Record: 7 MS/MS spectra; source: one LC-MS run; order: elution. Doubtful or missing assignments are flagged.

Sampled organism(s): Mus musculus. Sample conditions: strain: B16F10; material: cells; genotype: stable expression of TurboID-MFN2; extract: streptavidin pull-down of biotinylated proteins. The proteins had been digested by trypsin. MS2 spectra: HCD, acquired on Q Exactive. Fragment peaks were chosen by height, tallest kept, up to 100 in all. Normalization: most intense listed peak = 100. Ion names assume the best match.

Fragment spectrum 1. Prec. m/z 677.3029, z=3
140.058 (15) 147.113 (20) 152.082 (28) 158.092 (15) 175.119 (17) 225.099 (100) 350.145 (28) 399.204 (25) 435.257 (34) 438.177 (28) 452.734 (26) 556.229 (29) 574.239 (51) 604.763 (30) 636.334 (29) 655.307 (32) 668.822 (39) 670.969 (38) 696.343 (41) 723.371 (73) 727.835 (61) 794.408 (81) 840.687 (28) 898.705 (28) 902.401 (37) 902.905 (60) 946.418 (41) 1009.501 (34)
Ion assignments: 175.119 y1 +R, 636.334 y6, 723.371 y7 +S, 794.408 y8 +A, 1009.501 y10 +SQ, 727.835 y15^2+, 902.401 y18^2+ +PDH, 225.099 b2 +HS, 574.239 b5 +PDH, 438.177 b8^2+ +PGM[Oxidation], 158.092 y1-NH3, 452.734 y9-H2O^2+, 556.229 b5-H2O, 655.307 parent-CH4SO^3+, 670.969 parent-NH3^3+, 350.145 internal-PDH, 902.905 y18^2+ isotope
Best hit: HSPDHPGM[Oxidation]GSSQASSSSSLR picked at isotope +2
Probability: 65%
Alternative assignments: HSPDHP[Oxidation]GMGSSQASSSSSLR picked at isotope +2 (25%)

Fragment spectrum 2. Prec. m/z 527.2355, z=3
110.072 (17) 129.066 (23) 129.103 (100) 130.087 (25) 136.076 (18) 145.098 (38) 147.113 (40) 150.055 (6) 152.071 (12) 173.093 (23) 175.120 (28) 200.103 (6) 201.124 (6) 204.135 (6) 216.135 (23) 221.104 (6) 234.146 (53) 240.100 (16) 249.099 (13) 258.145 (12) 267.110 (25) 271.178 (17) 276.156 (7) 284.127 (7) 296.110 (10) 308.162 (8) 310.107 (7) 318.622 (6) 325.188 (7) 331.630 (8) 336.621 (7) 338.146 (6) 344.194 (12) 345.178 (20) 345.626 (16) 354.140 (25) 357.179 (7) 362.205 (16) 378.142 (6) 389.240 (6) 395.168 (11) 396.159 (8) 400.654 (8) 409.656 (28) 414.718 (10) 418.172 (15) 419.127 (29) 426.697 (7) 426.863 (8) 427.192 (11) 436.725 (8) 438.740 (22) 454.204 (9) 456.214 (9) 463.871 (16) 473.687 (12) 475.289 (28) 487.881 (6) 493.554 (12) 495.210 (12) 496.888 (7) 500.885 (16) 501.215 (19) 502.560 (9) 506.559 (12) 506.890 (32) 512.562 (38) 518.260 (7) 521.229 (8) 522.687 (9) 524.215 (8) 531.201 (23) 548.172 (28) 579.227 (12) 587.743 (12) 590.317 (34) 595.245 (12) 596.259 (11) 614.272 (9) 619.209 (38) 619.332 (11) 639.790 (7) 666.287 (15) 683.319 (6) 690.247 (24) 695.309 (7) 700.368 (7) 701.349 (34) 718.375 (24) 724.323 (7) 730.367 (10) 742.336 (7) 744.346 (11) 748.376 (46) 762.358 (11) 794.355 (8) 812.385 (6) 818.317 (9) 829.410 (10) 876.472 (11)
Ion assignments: 147.113 y1 +K, 234.146 y2 +S, 362.205 y3 +Q, 475.289 y4 +L, 614.272 y5 +D[Cation:Al], 742.336 y6 +Q, 639.790 y11^2+, 426.863 y11^3+, 493.554 y13^3+ +AE, 173.093 b2 +TA, 129.103 y1-H2O, 130.087 y1-NH3, 216.135 y2-H2O, 344.194 y3-H2O, 345.178 y3-NH3, 596.259 y5-H2O, 724.323 y6-H2O, 426.697 y7-H2O^2+, 695.309 y12-H2O^2+, 284.127 b3-H2O, 145.098 a2, 521.229 parent-H2O^3+, 338.146 internal-AEH, 110.072 imm(H)
Best hit: TAEHEAAQQDLQSK, carrying an aluminium ion in place of three protons (+23.958 Da) at an undetermined site
Probability: 90%

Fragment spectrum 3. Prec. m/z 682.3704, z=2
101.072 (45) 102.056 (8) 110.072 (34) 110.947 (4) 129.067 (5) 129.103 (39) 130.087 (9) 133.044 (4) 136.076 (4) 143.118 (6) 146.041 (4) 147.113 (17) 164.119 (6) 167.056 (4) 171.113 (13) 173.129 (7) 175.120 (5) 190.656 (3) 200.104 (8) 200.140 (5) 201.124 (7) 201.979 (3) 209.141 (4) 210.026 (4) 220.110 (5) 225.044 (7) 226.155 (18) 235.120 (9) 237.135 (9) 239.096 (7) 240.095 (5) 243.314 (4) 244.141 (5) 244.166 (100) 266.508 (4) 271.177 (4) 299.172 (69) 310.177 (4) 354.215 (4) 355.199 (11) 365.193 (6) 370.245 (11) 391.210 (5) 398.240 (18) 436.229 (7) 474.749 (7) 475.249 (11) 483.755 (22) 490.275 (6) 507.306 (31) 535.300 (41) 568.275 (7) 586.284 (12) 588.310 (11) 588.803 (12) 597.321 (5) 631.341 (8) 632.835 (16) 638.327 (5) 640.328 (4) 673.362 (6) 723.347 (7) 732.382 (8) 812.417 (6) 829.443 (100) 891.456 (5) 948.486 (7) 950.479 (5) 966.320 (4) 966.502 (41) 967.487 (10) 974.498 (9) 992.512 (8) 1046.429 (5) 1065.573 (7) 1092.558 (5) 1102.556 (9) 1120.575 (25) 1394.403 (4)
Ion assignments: 147.113 y1 +K, 244.166 y2 +P, 631.341 y6, 829.443 y8 +PT, 966.502 y9 +H, 483.755 y9^2+, 1065.573 y10 +V, 597.321 y11^2+ +Q, 632.835 y12^2+ +A, 171.113 b2 +VA, 299.172 b3 +Q, 398.240 b4 +V, 535.300 b5 +H, 992.512 b10, 1120.575 b11 +Q, 129.103 y1-H2O, 130.087 y1-NH3, 226.155 y2-H2O, 354.215 y3-H2O, 355.199 y3-NH3, 812.417 y8-NH3, 948.486 y9-H2O, 474.749 y9-H2O^2+, 588.310 y11-H2O^2+, 588.803 y11-NH3^2+, 974.498 b10-H2O, 1102.556 b11-H2O, 143.118 a2, 271.177 a3, 370.245 a4, 507.306 a5, 673.362 parent-H2O^2+, 200.104 internal-AQ, 209.141 internal-VH-CO, 235.120 internal-HP, 237.135 internal-VH, 365.193 internal-QVH, 436.229 internal-AQVH, 586.284 internal-PTSATQ, 101.072 imm(Q), 110.072 imm(H)
Best hit: VAQVHPTSATQPK
Probability: 99%
Order taken from the database: P6-T7, S8-T10

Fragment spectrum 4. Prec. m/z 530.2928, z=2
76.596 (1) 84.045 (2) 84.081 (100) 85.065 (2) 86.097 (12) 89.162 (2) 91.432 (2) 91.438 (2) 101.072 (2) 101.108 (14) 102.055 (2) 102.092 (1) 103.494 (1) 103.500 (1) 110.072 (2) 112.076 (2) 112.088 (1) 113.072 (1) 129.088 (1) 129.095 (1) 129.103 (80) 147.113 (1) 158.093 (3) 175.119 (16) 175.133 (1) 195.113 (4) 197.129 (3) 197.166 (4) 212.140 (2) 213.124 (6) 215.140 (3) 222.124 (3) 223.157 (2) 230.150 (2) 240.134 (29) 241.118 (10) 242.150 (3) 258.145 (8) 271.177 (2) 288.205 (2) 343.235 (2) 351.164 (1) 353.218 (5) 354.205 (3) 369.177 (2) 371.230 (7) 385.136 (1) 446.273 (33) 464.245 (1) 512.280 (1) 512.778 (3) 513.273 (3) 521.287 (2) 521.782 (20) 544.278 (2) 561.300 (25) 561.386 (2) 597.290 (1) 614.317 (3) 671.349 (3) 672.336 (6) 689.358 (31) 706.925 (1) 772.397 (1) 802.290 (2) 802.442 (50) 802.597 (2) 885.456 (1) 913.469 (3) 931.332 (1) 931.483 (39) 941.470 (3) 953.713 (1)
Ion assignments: 175.119 y1 +R, 288.205 y2 +L, 446.273 y4 +GT, 561.300 y5 +N[Deamidated], 689.358 y6 +Q, 802.442 y7 +I, 931.483 y8 +E, 258.145 b2 +KE, 371.230 b3 +I, 614.317 b5 +QN[Deamidated], 158.093 y1-NH3, 271.177 y2-NH3, 544.278 y5-NH3, 671.349 y6-H2O, 672.336 y6-NH3, 913.469 y8-H2O, 240.134 b2-H2O, 241.118 b2-NH3, 353.218 b3-H2O, 354.205 b3-NH3, 597.290 b5-NH3, 101.108 a1, 230.150 a2, 343.235 a3, 521.287 parent-H2O^2+, 521.782 parent-NH3^2+, 197.129 internal-TL-H2O, 215.140 internal-TL, 242.150 internal-IQ, 84.045 imm(E-H2O), 84.081 imm(K-NH3), 86.097 imm(L/I), 101.072 imm(Q), 102.055 imm(E), 112.088 imm(R-NH3)
Best hit: KEIQN[Deamidated]GTLR
Probability: 99%
Order taken from the database: G6-T7

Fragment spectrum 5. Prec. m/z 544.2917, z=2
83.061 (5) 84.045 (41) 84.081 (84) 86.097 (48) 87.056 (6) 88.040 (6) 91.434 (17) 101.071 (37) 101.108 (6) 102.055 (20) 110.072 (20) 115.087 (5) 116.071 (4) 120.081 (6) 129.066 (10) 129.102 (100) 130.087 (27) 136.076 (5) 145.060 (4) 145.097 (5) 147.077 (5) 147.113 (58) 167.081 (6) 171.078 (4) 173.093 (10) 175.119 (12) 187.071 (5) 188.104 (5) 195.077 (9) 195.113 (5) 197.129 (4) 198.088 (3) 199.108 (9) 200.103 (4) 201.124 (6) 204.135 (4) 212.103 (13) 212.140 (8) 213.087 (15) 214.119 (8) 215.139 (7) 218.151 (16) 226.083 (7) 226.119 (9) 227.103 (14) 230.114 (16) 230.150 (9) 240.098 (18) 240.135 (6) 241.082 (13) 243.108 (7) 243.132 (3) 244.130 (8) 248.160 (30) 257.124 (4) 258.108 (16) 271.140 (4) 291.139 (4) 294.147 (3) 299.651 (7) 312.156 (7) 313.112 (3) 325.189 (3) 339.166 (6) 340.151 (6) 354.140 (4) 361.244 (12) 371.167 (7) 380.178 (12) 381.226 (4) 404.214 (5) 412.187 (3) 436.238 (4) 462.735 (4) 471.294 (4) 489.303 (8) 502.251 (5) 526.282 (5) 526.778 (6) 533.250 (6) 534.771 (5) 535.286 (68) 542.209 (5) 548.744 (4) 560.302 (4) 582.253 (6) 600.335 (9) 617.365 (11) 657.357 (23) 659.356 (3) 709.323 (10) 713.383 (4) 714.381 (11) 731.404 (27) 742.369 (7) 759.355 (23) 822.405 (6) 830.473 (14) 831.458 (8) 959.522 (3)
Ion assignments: 147.113 y1 +K, 248.160 y2 +T, 361.244 y3 +L, 489.303 y4 +Q, 617.365 y5 +Q, 731.404 y6 +N, 830.473 y7 +V, 959.522 y8 +E, 258.108 b2 +QE, 129.102 y1-H2O, 130.087 y1-NH3, 230.150 y2-H2O, 471.294 y4-H2O, 600.335 y5-NH3, 714.381 y6-NH3, 240.098 b2-H2O, 241.082 b2-NH3, 339.166 b3-H2O, 340.151 b3-NH3, 582.253 b5-NH3, 709.323 b6-H2O, 822.405 b7-H2O, 101.071 a1, 230.114 a2, 535.286 parent-H2O^2+, 371.167 internal-NQQ, 84.045 imm(E-H2O), 84.081 imm(K-NH3), 86.097 imm(L/I), 87.056 imm(N), 101.108 imm(K), 102.055 imm(E)
Best hit: QEVNQQLTK
Probability: 99%
Order taken from the database: none

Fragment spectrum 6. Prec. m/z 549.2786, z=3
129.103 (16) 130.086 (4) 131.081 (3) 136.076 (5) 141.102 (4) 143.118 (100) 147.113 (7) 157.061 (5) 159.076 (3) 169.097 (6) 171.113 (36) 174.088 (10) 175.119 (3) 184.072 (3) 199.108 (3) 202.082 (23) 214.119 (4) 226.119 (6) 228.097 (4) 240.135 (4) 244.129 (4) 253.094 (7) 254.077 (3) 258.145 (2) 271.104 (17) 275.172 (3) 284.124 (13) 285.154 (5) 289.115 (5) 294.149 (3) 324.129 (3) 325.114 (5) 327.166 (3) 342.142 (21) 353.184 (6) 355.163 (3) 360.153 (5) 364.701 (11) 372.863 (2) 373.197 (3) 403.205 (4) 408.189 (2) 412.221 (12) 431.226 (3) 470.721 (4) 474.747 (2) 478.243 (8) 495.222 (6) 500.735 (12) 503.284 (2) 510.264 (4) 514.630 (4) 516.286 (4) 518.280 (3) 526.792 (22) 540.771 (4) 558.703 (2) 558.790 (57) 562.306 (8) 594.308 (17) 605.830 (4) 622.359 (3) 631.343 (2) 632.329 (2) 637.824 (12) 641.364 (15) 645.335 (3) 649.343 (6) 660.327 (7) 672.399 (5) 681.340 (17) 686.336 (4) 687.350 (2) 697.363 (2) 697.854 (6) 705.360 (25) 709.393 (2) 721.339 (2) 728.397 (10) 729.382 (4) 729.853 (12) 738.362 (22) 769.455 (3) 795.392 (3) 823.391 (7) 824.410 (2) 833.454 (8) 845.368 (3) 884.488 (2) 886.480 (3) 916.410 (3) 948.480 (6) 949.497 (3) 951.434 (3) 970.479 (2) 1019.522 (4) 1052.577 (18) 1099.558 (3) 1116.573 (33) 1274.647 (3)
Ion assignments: 147.113 y1 +K, 294.149 y2 +M[Oxidation], 408.189 y3 +N, 495.222 y4 +S, 705.360 y6 +PL, 353.184 y6^2+, 833.454 y7 +K, 948.480 y8 +D, 474.747 y8^2+, 1019.522 y9 +A, 510.264 y9^2+, 1116.573 y10 +P, 558.790 y10^2+, 594.308 y11^2+ +A, 1274.647 y12 +S, 637.824 y12^2+, 681.340 y13^2+ +S, 738.362 y14^2+ +N, 171.113 b2 +AV, 285.154 b3 +N, 129.103 y1-H2O, 130.086 y1-NH3, 431.226 y4-CH4SO, 641.364 y6-CH4SO, 687.350 y6-H2O, 769.455 y7-CH4SO, 884.488 y8-CH4SO, 1052.577 y10-CH4SO, 526.792 y10-CH4SO^2+, 562.306 y11-CH4SO^2+, 605.830 y12-CH4SO^2+, 649.343 y13-CH4SO^2+, 729.853 y14-NH3^2+, 355.163 b4-NH3, 143.118 a2, 131.081 internal-SA-CO, 141.102 internal-AP-CO, 159.076 internal-SA, 169.097 internal-AP, 174.088 internal-NS-CO, 184.072 internal-NS-H2O, 202.082 internal-NS, 214.119 internal-VN, 240.135 internal-APA, 244.129 internal-DK, 271.104 internal-NSS-H2O, 284.124 internal-PAD, 289.115 internal-NSS, 327.166 internal-SAPA, 360.153 internal-NSSA, 412.221 internal-PADK, 622.359 internal-PADKPL
Best hit: AVNSSAPADKPLSNM[Oxidation]K
Probability: 99%
Order taken from the database: A1-V2, P11-L12

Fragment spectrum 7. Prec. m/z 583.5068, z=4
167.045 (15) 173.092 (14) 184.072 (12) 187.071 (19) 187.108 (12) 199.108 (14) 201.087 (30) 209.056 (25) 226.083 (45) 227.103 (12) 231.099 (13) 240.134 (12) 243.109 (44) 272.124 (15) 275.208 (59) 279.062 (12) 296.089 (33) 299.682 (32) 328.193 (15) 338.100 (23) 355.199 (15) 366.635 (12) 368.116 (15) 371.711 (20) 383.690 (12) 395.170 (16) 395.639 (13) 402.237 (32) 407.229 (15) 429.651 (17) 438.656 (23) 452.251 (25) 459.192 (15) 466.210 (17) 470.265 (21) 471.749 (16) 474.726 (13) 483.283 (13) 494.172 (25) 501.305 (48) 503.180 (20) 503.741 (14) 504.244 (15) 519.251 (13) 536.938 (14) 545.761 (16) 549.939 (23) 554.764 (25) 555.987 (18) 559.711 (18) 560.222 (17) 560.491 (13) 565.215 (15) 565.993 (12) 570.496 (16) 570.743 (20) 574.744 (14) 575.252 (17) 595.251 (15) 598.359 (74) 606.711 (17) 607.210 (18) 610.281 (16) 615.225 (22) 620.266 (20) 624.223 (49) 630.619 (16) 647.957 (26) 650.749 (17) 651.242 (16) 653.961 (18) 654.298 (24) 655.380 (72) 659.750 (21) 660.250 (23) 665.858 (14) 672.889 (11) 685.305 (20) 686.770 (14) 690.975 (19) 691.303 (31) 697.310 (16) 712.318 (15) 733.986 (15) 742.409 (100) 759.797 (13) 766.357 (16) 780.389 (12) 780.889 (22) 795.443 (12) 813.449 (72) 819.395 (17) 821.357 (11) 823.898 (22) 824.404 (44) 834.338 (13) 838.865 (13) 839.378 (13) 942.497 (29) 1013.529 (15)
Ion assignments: 275.208 y2 +KK, 501.305 y4 +PE, 598.359 y5 +P, 299.682 y5^2+, 655.380 y6 +G, 328.193 y6^2+, 742.409 y7 +S, 371.711 y7^2+, 813.449 y8 +A, 407.229 y8^2+, 942.497 y9 +E, 471.749 y9^2+, 1013.529 y10 +A, 712.318 y14^2+, 653.961 y20^3+, 243.109 b2 +NQ, 659.750 b13^2+, 759.797 b15^2+ +AE, 795.443 y8-H2O, 610.281 y12-H2O^2+, 838.865 y17-H2O^2+, 226.083 b2-NH3, 615.225 b12-H2O^2+, 650.749 b13-H2O^2+, 651.242 b13-NH3^2+, 173.092 internal-EA-CO, 187.071 internal-GE, 199.108 internal-PE-CO, 201.087 internal-EA, 227.103 internal-PE, 272.124 internal-EAA, 355.199 internal-PEK, 395.170 internal-EAGH, 452.251 internal-PPEK, 654.298 y20^3+ isotope, 660.250 b13^2+ isotope
Best hit: NQEAGHEAAGEEAAEASGPPEKK and an aluminium ion in place of three protons (+23.958 Da), position not fixed by the fragments
Probability: 90%